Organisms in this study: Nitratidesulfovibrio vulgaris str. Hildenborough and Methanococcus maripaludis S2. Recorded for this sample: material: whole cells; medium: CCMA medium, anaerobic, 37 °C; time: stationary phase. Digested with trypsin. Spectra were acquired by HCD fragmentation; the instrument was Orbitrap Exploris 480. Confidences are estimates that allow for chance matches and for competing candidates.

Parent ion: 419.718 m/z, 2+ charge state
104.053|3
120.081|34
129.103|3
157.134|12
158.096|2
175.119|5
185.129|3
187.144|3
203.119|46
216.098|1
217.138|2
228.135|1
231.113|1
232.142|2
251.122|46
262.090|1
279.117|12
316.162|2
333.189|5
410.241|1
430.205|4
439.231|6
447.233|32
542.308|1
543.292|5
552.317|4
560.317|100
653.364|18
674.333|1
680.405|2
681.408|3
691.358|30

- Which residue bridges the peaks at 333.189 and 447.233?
  Observed 114.044, residue mass 114.043, matched to asparagine (N).

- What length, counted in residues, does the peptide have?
  Number of residues: 7.

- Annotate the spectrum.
  175.119 = y1 +R | 232.142 = y2 +G | 333.189 = y3 +T | 447.233 = y4 +N | 560.317 = y5 +L | 691.358 = y6 +M | 279.117 = b2 +FM | 158.096 = y1-NH3 | 316.162 = y3-NH3 | 430.205 = y4-NH3 | 542.308 = y5-H2O | 543.292 = y5-NH3 | 674.333 = y6-NH3 | 251.122 = a2 | 216.098 = internal NT | 228.135 = internal LN | 104.053 = imm(M) | 120.081 = imm(F)

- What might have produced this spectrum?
  FMLNTGR
Estimated confidence: 99%

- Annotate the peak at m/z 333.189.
  m/z 333.189: y3, the last 3 residues (TGR), charge 1+.

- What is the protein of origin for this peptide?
  Tungsten containing formylmethanofuran dehydrogenase, subunit D (fwdD, Q6LXU9, Methanococcus maripaludis), residues 3 to 9.